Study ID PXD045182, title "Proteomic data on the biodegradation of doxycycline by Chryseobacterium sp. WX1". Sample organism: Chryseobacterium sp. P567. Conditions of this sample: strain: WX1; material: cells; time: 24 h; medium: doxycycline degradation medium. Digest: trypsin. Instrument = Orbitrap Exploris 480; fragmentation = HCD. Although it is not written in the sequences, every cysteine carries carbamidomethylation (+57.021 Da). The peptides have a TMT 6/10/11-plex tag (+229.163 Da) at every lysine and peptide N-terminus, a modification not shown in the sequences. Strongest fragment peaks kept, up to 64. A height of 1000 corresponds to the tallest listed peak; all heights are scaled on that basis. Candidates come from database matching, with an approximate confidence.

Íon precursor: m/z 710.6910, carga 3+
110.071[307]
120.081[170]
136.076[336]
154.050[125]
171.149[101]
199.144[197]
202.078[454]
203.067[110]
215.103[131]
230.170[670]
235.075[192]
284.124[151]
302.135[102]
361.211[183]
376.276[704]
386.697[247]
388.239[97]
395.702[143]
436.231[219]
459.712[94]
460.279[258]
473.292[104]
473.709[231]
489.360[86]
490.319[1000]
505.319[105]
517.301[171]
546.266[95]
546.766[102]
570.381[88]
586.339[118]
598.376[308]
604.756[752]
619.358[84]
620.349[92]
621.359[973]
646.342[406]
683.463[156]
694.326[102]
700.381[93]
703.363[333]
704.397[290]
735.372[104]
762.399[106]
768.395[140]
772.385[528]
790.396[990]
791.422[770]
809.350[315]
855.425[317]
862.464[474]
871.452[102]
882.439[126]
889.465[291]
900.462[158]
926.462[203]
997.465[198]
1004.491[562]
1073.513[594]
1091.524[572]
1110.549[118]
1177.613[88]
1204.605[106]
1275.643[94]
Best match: MVGEGSVDSLASM(ox)MNK
Confidence in the match: 0.98
Calculated mass: 2129.0572 Da
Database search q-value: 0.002
Observed mass: 2129.051 Da
Assignments:
203.067	internal DS
215.103	internal VD
230.170	whole tag
235.075	internal SM(ox)
284.124	internal SVD-H2O
302.135	internal SVD
361.211	b1
376.276	y1
460.279	b2
473.292	y2-NH3
490.319	y2
517.301	b3
621.359	y3
646.342	b4
703.363	b5
704.397	y4-CH4SO
762.399	a6
768.395	y4
772.385	b6-H2O
790.396	b6
791.422	y5-CH4SO
855.425	y5
862.464	y6-CH4SO
871.452	b7-H2O
889.465	b7
926.462	y6
1004.491	b8
1073.513	b9-H2O
1091.524	b9
1177.613	y9-CH4SO
1204.605	b10
1275.643	b11